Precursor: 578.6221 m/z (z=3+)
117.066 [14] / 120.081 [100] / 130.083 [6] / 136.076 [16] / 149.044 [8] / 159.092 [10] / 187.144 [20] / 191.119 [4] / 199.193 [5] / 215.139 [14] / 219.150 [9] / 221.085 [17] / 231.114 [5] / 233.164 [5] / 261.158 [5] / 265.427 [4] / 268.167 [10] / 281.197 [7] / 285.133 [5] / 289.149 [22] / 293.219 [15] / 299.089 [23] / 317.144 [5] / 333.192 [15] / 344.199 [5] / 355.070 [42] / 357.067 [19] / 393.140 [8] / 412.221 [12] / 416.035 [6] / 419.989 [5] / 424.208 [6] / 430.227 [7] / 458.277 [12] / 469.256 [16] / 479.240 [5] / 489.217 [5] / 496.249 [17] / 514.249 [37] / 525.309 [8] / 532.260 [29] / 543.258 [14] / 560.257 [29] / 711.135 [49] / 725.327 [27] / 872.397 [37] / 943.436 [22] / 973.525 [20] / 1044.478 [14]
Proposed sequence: GSATILFTAFNDYWK
Chance of being right: 0.99
Could also be: none
Modified residues: none; Matched intensity: 42%; Bonds covered: 8 of 14; Neutral mass: 1732.844 Da; Peptide ends: one end was not made by the enzyme; Residues whose order the peaks leave open: G1-T4, L6-F7, N11-D12, W14-K15
Annotated peaks:
117.066 [14] "a2+" / 120.081 [100] "Imm-F" / 130.083 [6] "unknown" / 136.076 [16] "Imm-Y" / 149.044 [8] "unknown" / 159.092 [10] "Imm-W" / 187.144 [20] "unknown" / 191.119 [4] "unknown" / 199.193 [5] "unknown" / 215.139 [14] "unknown" / 219.150 [9] "unknown" / 221.085 [17] "unknown" / 231.114 [5] "unknown" / 233.164 [5] "unknown" / 261.158 [5] "unknown" / 265.427 [4] "unknown" / 268.167 [10] "unknown" / 281.197 [7] "unknown" / 285.133 [5] "unknown" / 289.149 [22] "a4+" / 293.219 [15] "unknown" / 299.089 [23] "unknown" / 317.144 [5] "b4+" / 333.192 [15] "y2+" / 344.199 [5] "unknown" / 355.070 [42] "unknown" / 357.067 [19] "unknown" / 393.140 [8] "NDY internal" / 412.221 [12] "b5-H2O+" / 416.035 [6] "unknown" / 419.989 [5] "unknown" / 424.208 [6] "unknown" / 430.227 [7] "b5+" / 458.277 [12] "unknown" / 469.256 [16] "unknown" / 479.240 [5] "unknown" / 489.217 [5] "unknown" / 496.249 [17] "y3+" / 514.249 [37] "unknown" / 525.309 [8] "b6-H2O+" / 532.260 [29] "unknown" / 543.258 [14] "unknown" / 560.257 [29] "unknown" / 711.135 [49] "unknown" / 725.327 [27] "y5+" / 872.397 [37] "y6+" / 943.436 [22] "y7+" / 973.525 [20] "unknown" / 1044.478 [14] "y8+"

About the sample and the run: Digestion: trypsin.